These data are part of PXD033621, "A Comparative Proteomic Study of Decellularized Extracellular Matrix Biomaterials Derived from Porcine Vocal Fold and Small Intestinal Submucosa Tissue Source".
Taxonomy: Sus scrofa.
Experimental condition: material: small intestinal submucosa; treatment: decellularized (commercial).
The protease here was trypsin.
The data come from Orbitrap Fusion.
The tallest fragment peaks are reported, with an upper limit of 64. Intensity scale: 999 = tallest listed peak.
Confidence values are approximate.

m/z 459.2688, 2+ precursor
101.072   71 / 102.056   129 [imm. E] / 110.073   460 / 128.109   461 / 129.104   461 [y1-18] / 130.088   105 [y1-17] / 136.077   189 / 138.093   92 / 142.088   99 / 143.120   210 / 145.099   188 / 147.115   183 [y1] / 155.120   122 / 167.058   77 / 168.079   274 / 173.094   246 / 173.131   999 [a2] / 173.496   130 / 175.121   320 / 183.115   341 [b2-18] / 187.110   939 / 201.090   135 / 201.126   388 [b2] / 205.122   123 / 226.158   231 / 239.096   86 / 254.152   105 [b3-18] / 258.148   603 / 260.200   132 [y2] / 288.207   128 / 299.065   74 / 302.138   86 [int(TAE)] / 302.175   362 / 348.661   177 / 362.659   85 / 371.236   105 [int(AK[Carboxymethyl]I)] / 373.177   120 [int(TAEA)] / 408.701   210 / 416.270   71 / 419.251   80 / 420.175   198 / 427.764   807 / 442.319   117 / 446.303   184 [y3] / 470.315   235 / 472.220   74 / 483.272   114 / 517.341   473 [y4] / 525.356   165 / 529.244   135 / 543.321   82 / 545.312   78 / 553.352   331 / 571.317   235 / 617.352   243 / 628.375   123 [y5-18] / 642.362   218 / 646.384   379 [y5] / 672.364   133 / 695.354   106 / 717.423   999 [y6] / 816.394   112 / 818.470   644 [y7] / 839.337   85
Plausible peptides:
#1 VTAEAK[Carboxymethyl]IK (moderate)